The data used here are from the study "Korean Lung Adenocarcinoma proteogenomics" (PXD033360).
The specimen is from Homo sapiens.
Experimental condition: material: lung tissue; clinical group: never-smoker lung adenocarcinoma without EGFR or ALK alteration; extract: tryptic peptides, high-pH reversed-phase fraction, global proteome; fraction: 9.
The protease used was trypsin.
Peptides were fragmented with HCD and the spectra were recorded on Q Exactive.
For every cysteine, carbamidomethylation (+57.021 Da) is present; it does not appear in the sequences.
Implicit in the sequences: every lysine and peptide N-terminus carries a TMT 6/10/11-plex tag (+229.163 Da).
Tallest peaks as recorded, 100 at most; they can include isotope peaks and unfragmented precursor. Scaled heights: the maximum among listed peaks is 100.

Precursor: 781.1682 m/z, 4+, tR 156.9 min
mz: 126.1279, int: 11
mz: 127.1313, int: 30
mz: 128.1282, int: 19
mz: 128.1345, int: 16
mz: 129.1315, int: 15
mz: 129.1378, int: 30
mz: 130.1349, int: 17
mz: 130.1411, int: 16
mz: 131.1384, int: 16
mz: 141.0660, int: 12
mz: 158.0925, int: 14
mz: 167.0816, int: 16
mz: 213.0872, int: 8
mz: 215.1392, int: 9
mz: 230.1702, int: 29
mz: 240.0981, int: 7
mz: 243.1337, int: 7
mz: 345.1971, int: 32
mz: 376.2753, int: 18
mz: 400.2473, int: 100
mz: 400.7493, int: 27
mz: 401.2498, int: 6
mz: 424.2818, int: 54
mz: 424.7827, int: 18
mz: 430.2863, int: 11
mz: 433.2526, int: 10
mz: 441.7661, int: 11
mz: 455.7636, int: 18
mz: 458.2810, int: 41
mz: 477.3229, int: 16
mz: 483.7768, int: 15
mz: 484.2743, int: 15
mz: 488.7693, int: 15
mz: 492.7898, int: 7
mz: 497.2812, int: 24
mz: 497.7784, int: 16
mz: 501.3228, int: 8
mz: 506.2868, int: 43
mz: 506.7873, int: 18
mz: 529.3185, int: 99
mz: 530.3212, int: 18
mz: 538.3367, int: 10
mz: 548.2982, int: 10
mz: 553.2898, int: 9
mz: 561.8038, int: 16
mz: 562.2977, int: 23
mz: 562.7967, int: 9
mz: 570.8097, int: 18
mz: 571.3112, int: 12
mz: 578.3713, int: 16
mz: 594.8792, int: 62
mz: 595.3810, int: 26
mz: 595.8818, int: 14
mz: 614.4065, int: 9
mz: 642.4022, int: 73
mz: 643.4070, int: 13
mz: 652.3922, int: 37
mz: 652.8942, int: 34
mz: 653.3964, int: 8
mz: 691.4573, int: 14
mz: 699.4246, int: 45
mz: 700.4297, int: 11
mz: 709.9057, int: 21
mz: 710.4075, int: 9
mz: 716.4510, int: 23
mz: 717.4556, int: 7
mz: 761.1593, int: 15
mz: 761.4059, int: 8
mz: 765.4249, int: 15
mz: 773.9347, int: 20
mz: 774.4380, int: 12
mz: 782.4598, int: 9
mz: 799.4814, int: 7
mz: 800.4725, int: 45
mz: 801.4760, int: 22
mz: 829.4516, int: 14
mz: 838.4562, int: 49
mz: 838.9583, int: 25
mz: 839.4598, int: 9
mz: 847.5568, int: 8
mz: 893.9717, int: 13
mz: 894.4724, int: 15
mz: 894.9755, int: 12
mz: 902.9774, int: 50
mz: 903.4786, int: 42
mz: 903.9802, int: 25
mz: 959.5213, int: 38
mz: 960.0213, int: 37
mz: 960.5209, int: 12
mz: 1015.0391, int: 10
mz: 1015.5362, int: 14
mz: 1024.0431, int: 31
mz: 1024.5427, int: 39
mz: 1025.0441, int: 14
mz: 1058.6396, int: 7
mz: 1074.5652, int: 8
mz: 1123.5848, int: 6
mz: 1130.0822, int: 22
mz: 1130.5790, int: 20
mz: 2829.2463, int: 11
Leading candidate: DIALGM[+15.9949]QTEIEEQDDILDRLTTK (probable, 90%)
Modifications: oxidation on M6
Formula: C127[13C]8H227N31[15N]2O48S
Theoretical neutral mass: 3120.6266 Da
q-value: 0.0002
Protein match: Synaptosomal-associated protein 29 (SNAP29, O95721)
Location: 218-240
Taxon: Homo sapiens
Precursor neutral mass: 3120.644 Da
Order taken from the database: M6-Q7, L17-D18
Annotated peaks:
m/z 376.2753: y1
m/z 477.3229: y2
m/z 578.3713: y3
m/z 691.4573: y4
m/z 847.5568: y5
m/z 424.2818: y5²⁺
m/z 538.3367: y7²⁺
m/z 594.8792: y8²⁺
m/z 652.3922: y9²⁺
m/z 709.9057: y10²⁺
m/z 773.9347: y11²⁺
m/z 838.4562: y12²⁺
m/z 902.9774: y13²⁺
m/z 959.5213: y14²⁺
m/z 1024.0431: y15²⁺
m/z 1074.5652: y16²⁺
m/z 345.1971: b1
m/z 458.2810: b2
m/z 529.3185: b3
m/z 642.4022: b4
m/z 699.4246: b5
m/z 1058.6396: y7-NH3
m/z 765.4249: y11-NH3²⁺
m/z 829.4516: y12-H2O²⁺
m/z 893.9717: y13-H2O²⁺
m/z 1015.0391: y15-H2O²⁺
m/z 1015.5362: y15-NH3²⁺
m/z 1130.0822: y17-NH3²⁺
m/z 782.4598: b6-CH4SO
m/z 430.2863: a2
m/z 501.3228: a3
m/z 614.4065: a4
m/z 215.1392: internal LT
m/z 243.1337: internal EI
m/z 230.1702: intact tag
m/z 126.1279: reporter ion
m/z 127.1313: reporter ion
m/z 128.1282: reporter ion
m/z 128.1345: reporter ion
m/z 129.1315: reporter ion
m/z 129.1378: reporter ion
m/z 130.1349: reporter ion
m/z 130.1411: reporter ion
m/z 131.1384: reporter ion
m/z 424.7827: y5²⁺ 13C
m/z 530.3212: b3 13C
m/z 595.3810: y8²⁺ 13C
m/z 595.8818: y8²⁺ 13C2
m/z 643.4070: b4 13C
m/z 652.8942: y9²⁺ 13C
m/z 653.3964: y9²⁺ 13C2
m/z 700.4297: b5 13C
m/z 710.4075: y10²⁺ 13C
m/z 774.4380: y11²⁺ 13C
m/z 838.9583: y12²⁺ 13C
m/z 839.4598: y12²⁺ 13C2
m/z 894.4724: y13-H2O²⁺ 13C
m/z 894.9755: y13-H2O²⁺ 13C2
m/z 903.4786: y13²⁺ 13C
m/z 903.9802: y13²⁺ 13C2
m/z 960.0213: y14²⁺ 13C
m/z 960.5209: y14²⁺ 13C2
m/z 1024.5427: y15²⁺ 13C
m/z 1025.0441: y15²⁺ 13C2
m/z 1130.5790: y17-NH3²⁺ 13C